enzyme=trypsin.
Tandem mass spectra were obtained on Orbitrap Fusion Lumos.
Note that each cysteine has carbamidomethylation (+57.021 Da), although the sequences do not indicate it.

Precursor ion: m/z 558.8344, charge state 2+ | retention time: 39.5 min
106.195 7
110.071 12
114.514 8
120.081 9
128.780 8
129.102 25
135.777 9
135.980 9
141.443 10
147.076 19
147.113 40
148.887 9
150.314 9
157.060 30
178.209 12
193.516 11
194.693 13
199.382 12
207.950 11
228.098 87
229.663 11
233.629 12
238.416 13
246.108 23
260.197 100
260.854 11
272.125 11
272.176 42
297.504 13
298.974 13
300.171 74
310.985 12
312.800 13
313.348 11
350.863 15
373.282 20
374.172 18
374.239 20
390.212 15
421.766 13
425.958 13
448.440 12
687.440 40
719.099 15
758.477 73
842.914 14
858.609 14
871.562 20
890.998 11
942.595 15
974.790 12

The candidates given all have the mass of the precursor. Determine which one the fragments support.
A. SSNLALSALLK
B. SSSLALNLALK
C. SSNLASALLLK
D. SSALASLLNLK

The peptide is SSALASLLNLK (D). Matches (b and y ions) = 4 for A, 3 for B, 4 for C and 8 for D.

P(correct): 99%
Annotated peaks:
- y1, 147.113
- y2, 260.197
- y3, 374.239
- y6, 687.440
- y7, 758.477
- y8, 871.562
- y9, 942.595
- b3, 246.108
- y1-H2O, 129.102
- b2-H2O, 157.060
- b3-H2O, 228.098
- a2, 147.076